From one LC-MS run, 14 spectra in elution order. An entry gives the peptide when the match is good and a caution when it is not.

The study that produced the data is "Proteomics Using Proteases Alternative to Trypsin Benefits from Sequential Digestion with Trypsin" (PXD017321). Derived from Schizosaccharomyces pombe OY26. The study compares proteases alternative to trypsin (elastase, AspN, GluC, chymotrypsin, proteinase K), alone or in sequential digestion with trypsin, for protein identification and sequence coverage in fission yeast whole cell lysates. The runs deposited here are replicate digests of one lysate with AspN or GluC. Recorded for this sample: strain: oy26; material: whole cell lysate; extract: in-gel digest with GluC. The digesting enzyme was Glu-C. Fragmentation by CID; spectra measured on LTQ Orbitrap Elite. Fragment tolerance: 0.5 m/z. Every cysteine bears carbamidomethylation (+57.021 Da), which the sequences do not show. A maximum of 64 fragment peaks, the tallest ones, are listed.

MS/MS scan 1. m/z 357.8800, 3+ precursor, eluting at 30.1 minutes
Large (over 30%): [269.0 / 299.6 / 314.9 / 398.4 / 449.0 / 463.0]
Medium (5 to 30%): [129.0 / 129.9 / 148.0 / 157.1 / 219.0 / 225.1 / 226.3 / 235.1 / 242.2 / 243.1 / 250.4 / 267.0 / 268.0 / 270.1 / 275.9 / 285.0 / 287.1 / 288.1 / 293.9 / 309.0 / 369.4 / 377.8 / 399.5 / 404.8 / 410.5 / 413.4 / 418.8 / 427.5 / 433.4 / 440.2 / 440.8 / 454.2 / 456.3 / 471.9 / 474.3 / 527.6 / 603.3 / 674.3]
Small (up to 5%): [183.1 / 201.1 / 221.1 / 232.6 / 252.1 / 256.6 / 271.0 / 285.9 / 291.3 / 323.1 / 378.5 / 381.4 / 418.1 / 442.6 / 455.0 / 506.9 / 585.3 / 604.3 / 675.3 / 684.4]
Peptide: RIKAERVAE [99%]
Peak annotations: 129.0 -> a1, 148.0 -> y1, 201.1 -> y2-18, 219.0 -> y2, 226.3 -> b4-18(2+), 235.1 -> b4(2+), 242.2 -> a2, 299.6 -> b5(2+), 377.8 -> b6(2+), 398.4 -> b3, 399.5 -> b3+i, 427.5 -> b7(2+), 463.0 -> b8(2+), 474.3 -> y4, 585.3 -> y5-18, 603.3 -> y5, 604.3 -> y5+i, 674.3 -> y6, 675.3 -> y6+i

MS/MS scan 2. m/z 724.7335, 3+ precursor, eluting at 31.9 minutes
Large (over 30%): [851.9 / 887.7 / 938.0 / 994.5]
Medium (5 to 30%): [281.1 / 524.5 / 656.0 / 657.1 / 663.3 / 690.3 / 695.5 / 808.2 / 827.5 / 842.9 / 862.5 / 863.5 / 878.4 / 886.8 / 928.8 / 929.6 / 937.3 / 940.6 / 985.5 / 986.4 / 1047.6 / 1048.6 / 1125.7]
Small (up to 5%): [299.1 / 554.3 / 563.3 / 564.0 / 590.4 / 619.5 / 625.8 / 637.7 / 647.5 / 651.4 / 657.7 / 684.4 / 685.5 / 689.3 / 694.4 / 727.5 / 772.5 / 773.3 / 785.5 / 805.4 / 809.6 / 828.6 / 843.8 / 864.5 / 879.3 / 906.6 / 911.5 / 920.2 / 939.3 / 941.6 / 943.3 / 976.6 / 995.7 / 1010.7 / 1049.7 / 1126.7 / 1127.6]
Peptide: GKLTASARPKDGKGTNVRGSTA [99%]
Peak annotations: 281.1 -> b3-18, 299.1 -> b3, 524.5 -> y11(2+), 590.4 -> y6, 656.0 -> b13(2+), 663.3 -> y20(3+), 684.4 -> b14(2+), 694.4 -> y14(2+), 772.5 -> y15(2+), 785.5 -> b8, 805.4 -> y8, 808.2 -> y16(2+), 842.9 -> y17-18(2+) or y17-17(2+), 851.9 -> y17(2+), 862.5 -> y9, 863.5 -> y9+i, 878.4 -> y18-18(2+) or y18-17(2+), 928.8 -> y19-18(2+), 937.3 -> y19(2+), 985.5 -> y20-18(2+) or y20-17(2+), 994.5 -> y20(2+), 1010.7 -> b10, 1047.6 -> y11, 1048.6 -> y11+i, 1125.7 -> b11, 1126.7 -> b11+i

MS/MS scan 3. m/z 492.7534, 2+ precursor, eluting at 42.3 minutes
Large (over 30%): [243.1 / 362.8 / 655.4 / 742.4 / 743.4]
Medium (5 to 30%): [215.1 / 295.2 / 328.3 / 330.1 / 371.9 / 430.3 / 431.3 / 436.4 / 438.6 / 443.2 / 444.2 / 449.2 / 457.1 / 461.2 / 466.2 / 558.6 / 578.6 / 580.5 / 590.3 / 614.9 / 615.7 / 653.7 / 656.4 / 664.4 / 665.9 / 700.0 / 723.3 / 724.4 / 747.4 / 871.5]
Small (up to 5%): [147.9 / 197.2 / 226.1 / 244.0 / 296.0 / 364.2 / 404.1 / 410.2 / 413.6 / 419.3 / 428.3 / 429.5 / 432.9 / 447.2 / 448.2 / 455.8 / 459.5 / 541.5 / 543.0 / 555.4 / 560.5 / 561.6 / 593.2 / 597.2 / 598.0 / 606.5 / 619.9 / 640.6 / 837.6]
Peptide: LESPQGPKE [50%] / IESPQGPKE [50%]
I/L variants: identical fragment masses.
Peak annotations, assuming the first: 215.1 -> a2, 243.1 -> b2, 328.3 -> y6(2+), 330.1 -> b3, 362.8 -> y7-18(2+), 371.9 -> y7(2+), 430.3 -> y4, 431.3 -> y4+i, 555.4 -> b5, 655.4 -> y6, 656.4 -> y6+i, 742.4 -> y7, 743.4 -> y7+i, 837.6 -> b8, 871.5 -> y8

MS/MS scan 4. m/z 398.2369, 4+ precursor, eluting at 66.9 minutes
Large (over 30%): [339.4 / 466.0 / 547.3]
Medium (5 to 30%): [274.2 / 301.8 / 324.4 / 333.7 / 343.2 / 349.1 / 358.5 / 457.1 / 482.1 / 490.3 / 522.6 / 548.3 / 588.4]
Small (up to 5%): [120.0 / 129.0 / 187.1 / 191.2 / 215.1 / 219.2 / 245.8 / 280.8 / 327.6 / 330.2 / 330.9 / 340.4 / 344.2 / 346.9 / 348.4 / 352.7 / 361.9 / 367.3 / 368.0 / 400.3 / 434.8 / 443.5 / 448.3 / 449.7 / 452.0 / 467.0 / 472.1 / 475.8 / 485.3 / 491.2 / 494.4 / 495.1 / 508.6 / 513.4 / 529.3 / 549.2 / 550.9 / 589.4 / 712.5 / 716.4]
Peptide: FAKQLKTILGDKVE [99%]
Peak annotations: 274.2 -> y5(2+), 330.9 -> y6(2+), 457.1 -> b8-18(2+) or b4-18, 466.0 -> b8(2+), 490.3 -> y4, 491.2 -> y4+i, 522.6 -> b9(2+), 529.3 -> y5-18, 547.3 -> y5, 548.3 -> y5+i, 588.4 -> b5, 589.4 -> b5+i

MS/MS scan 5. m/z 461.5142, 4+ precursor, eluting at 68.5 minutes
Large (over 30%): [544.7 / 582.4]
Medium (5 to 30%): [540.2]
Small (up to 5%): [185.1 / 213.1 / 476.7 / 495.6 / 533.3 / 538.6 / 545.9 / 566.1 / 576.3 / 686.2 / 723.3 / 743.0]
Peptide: VLGEEGKNIKIICKIE [90%]
Peak annotations: 185.1 -> a2, 213.1 -> b2, 544.7 -> y14(3+), 582.4 -> y15(3+) or b11-18(2+)

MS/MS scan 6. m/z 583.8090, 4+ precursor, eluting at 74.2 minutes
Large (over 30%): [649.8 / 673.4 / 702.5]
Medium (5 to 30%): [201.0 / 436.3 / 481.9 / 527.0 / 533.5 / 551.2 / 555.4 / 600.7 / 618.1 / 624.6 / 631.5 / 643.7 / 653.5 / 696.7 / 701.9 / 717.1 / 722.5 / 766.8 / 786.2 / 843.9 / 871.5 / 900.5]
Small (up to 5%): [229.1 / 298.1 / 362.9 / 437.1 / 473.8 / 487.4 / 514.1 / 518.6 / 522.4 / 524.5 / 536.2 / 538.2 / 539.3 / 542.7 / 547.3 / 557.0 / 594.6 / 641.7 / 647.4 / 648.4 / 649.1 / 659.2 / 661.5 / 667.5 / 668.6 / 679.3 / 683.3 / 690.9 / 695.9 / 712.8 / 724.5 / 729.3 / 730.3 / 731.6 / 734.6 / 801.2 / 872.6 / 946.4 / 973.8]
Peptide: DLSAFIDKHASFEPIKKEKE [99%]
Peak annotations: 201.0 -> a2, 229.1 -> b2, 298.1 -> b3-18, 436.3 -> y7(2+) or y11(3+), 533.5 -> y4, 600.7 -> b16(3+) or y15(3+), 618.1 -> y10(2+), 647.4 -> b6, 649.8 -> y16(3+), 653.5 -> y11(2+), 661.5 -> y5, 673.4 -> y17(3+), 702.5 -> y18(3+), 843.9 -> y14(2+), 871.5 -> y7, 872.6 -> y7+i, 973.8 -> y16(2+)

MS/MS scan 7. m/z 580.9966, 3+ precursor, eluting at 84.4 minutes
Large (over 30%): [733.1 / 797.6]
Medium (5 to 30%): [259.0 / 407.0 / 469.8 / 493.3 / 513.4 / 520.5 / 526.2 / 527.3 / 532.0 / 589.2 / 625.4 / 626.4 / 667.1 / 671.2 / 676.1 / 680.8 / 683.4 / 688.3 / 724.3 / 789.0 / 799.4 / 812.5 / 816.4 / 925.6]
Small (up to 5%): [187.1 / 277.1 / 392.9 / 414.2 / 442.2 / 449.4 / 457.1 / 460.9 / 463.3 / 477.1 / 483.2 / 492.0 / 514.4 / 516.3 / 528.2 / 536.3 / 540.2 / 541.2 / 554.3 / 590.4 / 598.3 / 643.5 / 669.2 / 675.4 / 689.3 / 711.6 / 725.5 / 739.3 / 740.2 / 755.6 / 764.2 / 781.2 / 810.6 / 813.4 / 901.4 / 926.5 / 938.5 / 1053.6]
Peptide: TLKAVLGEIKVPTNEE [99%]
Peak annotations: 277.1 -> y2, 414.2 -> b4, 463.3 -> b9(2+), 513.4 -> b5, 514.4 -> b5+i, 527.3 -> b10(2+), 532.0 -> b15(3+), 589.2 -> y5, 590.4 -> y5+i, 625.4 -> b12(2+), 626.4 -> b6, 667.1 -> b13-18(2+), 676.1 -> b13(2+), 683.4 -> b7, 688.3 -> y6, 689.3 -> y6+i, 724.3 -> b14-18(2+) or b14-17(2+), 733.1 -> b14(2+), 797.6 -> b15(2+), 799.4 -> y7-17, 812.5 -> b8, 813.4 -> b8+i, 816.4 -> y7, 925.6 -> b9, 926.5 -> b9+i, 1053.6 -> b10

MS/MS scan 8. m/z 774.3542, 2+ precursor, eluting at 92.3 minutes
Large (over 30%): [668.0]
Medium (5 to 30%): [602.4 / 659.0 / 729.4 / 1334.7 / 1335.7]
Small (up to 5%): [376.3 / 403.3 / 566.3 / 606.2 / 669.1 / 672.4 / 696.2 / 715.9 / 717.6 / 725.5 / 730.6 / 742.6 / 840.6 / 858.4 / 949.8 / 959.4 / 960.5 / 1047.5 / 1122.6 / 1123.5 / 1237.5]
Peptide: NVPDYTEYYDRL [99%]
Peak annotations: 403.3 -> y3, 566.3 -> y4, 659.0 -> y10-18(2+), 668.0 -> y10(2+), 729.4 -> y5, 858.4 -> y6, 959.4 -> y7, 960.5 -> y7+i, 1122.6 -> y8, 1123.5 -> y8+i, 1334.7 -> y10, 1335.7 -> y10+i

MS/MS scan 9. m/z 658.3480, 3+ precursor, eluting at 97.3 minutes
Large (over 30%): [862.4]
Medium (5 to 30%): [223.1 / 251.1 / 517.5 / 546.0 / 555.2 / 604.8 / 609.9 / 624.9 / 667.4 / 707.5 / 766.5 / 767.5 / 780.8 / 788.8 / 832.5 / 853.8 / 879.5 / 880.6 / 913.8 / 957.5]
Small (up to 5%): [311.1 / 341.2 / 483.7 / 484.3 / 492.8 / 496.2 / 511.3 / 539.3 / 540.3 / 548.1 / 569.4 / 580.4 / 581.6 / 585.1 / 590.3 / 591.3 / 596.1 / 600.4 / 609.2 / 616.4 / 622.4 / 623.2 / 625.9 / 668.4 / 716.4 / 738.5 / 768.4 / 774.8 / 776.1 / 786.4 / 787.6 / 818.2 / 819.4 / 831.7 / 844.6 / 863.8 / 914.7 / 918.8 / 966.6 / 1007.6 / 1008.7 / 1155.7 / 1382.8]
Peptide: HLPKDPMFQLVSRLYE [99%]
Peak annotations: 223.1 -> a2, 251.1 -> b2, 311.1 -> y2, 483.7 -> b8(2+), 517.5 -> b13(3+), 555.2 -> b14(3+), 580.4 -> y4, 591.3 -> b5, 604.8 -> b10(2+), 667.4 -> y5, 668.4 -> y5+i, 766.5 -> y6, 767.5 -> y6+i, 819.4 -> b7, 862.4 -> y14(2+), 879.5 -> y7, 880.6 -> y7+i, 913.8 -> b15(2+), 966.6 -> b8, 1007.6 -> y8, 1008.7 -> y8+i, 1382.8 -> y11

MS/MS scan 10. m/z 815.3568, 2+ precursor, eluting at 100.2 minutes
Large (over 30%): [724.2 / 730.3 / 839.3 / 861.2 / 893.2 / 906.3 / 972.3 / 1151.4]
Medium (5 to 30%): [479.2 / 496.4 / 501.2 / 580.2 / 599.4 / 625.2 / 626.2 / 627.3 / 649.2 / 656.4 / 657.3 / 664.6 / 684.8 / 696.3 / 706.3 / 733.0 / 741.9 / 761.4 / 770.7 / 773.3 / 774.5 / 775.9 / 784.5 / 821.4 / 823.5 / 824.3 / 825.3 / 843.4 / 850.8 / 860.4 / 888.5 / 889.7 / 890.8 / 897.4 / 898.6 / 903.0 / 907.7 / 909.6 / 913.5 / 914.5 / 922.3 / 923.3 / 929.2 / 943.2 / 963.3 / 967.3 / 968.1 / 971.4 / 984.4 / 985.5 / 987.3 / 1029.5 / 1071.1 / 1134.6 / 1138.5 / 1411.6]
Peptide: AGYGFEVDPNTPYAE [99%]
Peak annotations: 479.2 -> y4, 580.2 -> y5, 625.2 -> b6, 696.3 -> a7, 706.3 -> b7-18, 724.2 -> b7, 773.3 -> y7-18, 774.5 -> y7-18+i, 821.4 -> b8-18, 839.3 -> b8, 906.3 -> y8, 987.3 -> y9-18, 1134.6 -> y10, 1151.4 -> b11, 1411.6 -> b13

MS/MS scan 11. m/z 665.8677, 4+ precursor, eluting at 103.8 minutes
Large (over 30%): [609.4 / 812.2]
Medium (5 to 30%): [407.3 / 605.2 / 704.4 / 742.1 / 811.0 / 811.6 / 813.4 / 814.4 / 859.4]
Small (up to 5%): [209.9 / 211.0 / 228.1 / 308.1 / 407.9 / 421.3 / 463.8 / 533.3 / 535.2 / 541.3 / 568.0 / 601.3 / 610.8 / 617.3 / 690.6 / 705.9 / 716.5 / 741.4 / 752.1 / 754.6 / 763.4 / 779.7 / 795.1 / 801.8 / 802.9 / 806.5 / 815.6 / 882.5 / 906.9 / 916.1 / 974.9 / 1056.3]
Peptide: QVPLIYCGVKGYLDKIPVDRVVE [90%]
Peak annotations: 407.3 -> y7(2+), 704.4 -> y18(3+), 742.1 -> y19(3+), 779.7 -> y20(3+), 795.1 -> b14-18(2+), 812.2 -> y21(3+)

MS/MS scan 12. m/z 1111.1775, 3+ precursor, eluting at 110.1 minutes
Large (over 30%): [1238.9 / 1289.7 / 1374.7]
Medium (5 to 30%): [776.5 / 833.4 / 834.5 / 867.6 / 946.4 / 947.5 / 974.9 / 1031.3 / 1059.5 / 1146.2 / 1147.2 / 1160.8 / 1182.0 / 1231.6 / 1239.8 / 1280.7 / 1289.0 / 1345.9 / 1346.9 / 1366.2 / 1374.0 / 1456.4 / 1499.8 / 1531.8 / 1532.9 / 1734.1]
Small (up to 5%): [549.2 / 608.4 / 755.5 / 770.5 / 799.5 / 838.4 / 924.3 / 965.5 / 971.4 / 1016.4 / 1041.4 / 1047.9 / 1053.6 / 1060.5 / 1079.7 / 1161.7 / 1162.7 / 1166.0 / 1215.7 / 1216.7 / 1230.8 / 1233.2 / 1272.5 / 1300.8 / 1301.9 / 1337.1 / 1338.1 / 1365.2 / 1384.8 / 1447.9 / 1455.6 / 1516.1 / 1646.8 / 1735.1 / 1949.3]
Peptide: SSCSYGLTNADDITLSDWNATILGPAHSVHE [99%]
Peak annotations: 608.4 -> y5, 755.5 -> b7, 776.5 -> y7, 833.4 -> y8, 838.4 -> b8-18, 867.6 -> y16(2+), 924.3 -> y17(2+), 946.4 -> y9, 947.5 -> y9+i, 974.9 -> y18(2+), 1031.3 -> y19(2+), 1041.4 -> b10, 1059.5 -> y10, 1060.5 -> y10+i, 1079.7 -> y20-18(2+), 1146.2 -> y21(2+), 1160.8 -> y11, 1161.7 -> y11+i, 1182.0 -> y22(2+), 1231.6 -> y12, 1238.9 -> y23(2+), 1289.0 -> y24(2+), 1345.9 -> y25(2+) or y13, 1365.2 -> y26-18(2+), 1384.8 -> b13, 1531.8 -> y14, 1532.9 -> y14+i, 1646.8 -> y15

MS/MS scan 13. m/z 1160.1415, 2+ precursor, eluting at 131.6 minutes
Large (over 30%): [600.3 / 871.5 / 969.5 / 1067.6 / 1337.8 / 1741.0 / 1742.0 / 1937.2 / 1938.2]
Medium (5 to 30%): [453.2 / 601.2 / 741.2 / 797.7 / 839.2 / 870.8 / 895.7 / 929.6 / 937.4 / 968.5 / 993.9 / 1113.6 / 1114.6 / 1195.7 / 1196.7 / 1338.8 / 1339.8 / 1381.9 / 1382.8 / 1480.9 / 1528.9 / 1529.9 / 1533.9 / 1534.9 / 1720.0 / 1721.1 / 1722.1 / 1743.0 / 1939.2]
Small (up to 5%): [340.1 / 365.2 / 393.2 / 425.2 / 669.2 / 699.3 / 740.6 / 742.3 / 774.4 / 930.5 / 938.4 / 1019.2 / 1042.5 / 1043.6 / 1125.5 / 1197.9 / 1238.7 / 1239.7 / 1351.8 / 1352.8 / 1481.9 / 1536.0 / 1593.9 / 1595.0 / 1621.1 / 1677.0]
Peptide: SVPVPVPDFWGGIRIVPLEIE [99%]
Peak annotations: 365.2 -> b4-18, 600.3 -> y5, 601.2 -> y5+i, 699.3 -> y6, 871.5 -> y15(2+), 968.5 -> y8, 969.5 -> y17(2+), 1067.6 -> y19(2+), 1195.7 -> y11, 1196.7 -> y11+i, 1238.7 -> b12, 1239.7 -> b12+i, 1351.8 -> b13, 1352.8 -> b13+i, 1381.9 -> y12, 1382.8 -> y12+i, 1528.9 -> y13, 1529.9 -> y13+i, 1621.1 -> b15, 1720.0 -> b16, 1721.1 -> b16+i, 1741.0 -> y15, 1742.0 -> y15+i, 1937.2 -> y17, 1938.2 -> y17+i

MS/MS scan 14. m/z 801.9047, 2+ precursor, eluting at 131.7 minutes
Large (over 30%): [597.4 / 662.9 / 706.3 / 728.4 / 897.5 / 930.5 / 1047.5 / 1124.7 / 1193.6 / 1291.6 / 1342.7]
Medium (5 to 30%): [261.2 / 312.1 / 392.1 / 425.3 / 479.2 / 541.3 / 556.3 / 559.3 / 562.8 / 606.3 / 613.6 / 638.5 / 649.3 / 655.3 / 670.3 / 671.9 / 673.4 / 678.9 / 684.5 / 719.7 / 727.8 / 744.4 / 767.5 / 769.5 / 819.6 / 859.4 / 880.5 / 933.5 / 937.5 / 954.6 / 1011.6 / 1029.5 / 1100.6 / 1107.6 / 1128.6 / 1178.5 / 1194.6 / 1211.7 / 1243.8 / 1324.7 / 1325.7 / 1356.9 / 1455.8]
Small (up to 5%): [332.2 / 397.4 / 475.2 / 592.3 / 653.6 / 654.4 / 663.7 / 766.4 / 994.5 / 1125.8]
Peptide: ASCALGIADAVVDLVE [65%] / ASCALGIADAVVDVLE [25%]
These differ by one swap of neighbours.
Peak annotations, assuming the first: 556.3 -> y5-18, 655.3 -> b7-18, 673.4 -> b7 or y6, 744.4 -> y7 or b8, 930.5 -> y9, 1011.6 -> b11-18, 1029.5 -> b11, 1128.6 -> b12, 1356.9 -> b14, 1455.8 -> b15